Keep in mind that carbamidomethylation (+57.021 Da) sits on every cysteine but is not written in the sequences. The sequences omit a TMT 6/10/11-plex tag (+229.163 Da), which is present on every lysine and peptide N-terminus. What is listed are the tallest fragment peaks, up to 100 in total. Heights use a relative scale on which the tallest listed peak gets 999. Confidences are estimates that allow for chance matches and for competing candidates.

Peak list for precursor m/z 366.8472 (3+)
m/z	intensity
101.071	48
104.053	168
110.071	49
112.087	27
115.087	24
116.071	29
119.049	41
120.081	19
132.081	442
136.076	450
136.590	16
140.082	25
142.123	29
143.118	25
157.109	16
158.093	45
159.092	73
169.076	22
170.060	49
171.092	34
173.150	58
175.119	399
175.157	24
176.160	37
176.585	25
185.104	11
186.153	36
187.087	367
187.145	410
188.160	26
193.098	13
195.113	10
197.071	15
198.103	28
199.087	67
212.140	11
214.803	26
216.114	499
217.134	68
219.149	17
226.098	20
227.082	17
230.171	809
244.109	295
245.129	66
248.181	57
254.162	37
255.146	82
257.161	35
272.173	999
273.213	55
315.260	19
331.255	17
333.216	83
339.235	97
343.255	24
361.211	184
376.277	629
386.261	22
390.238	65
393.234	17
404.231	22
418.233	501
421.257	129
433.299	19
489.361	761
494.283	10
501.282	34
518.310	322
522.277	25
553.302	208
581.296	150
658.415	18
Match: MGYMDPR
Match probability: 0.80
Observed mass: 1097.520 Da
Peak identities: 175.119 -> y1, 272.173 -> y2, 136.590 -> y2²⁺, 361.211 -> b1, 418.233 -> b2, 581.296 -> b3, 157.109 -> y1-H2O, 158.093 -> y1-NH3, 254.162 -> y2-H2O, 255.146 -> y2-NH3, 333.216 -> a1, 390.238 -> a2, 553.302 -> a3, 104.053 -> Imm-M, 112.087 -> Imm-R-NH3, 136.076 -> Imm-Y, 230.171 -> tag ion

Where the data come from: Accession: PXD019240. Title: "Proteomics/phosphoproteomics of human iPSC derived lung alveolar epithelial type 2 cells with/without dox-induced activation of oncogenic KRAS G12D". The analysed material came from Homo sapiens. Conditions of this sample: strain: iPSC line with NKX2-1 GFP and SFTPC tdTomato reporters; material: iPSC-derived alveolar epithelial type 2 cells; genotype: doxycycline-inducible KRAS G12D in AAVS1; extract: whole proteome; tmt mix: doxycycline vs vehicle. Cleaved with trypsin. Note that the instrument was Q Exactive HF-X. Where isotope peaks gave a fragment's charge, it was converted to its singly charged m/z.